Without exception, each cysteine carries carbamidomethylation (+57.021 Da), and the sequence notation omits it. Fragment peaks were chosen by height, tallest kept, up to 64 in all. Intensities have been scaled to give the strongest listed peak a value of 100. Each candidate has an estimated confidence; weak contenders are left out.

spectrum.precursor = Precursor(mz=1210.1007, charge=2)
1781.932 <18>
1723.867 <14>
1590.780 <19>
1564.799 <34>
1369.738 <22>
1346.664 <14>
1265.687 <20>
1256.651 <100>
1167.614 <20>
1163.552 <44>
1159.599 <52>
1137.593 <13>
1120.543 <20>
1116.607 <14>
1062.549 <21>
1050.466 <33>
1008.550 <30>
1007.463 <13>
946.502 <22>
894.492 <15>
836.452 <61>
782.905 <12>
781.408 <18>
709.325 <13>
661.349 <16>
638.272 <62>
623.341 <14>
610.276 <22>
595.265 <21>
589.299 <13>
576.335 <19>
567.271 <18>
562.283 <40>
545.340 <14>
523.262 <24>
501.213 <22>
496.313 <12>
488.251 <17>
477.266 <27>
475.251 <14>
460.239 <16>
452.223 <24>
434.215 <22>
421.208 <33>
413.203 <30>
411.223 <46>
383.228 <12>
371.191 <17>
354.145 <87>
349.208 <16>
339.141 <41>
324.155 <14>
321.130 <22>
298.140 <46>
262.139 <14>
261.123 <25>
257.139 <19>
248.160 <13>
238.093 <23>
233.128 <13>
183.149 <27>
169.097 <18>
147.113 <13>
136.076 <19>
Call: (carb)-FYFHPISDLPPPEPYVQTTK, very high
Calculated mass: 2418.1896 Da
Intensity explained: 51%
Cleavages seen: 13 of 19
Protein: WAS/WASL-interacting protein family member 1 (WIPF1, O43516)
Protein's organism: Homo sapiens
Neutral mass: 2418.187 Da
Stretches of unproven order: F1-Y2, P5-D8, P12-E13, P14-Y15
Fragment ions:
- 1256.651: y11
- 354.145: b2
- 638.272: b4
- 836.452: y7
- 1159.599: y10
- 1163.552: b9
- 421.208: internal PPPE
- 1050.466: b8
- 413.203: internal PISD
- 477.266: y4
- 261.123: internal PY
- 610.276: a4
- 1369.738: y12
- 501.213: b3
- 1062.549: y9
- 136.076: Imm-Y
- 576.335: y5
- 1781.932: y16
- 488.251: internal PYVQ
- 349.208: y3
- 460.239: y4-NH3
- 623.341: internal PISDLP
- 324.155: internal PPE
- 248.160: y2
- 233.128: internal PY-CO
- 147.113: y1
- 589.299: internal PYVQT

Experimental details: Organism: Homo sapiens. The sample: clinical group: histologically normal; time: adult; material: CD4+ T cells; extract: basic reversed-phase peptide fractionation; method: basic reversed-phase fractionation, LTQ Orbitrap Elite; fraction: 13. For digestion, trypsin was used. Method used for fragmentation: HCD.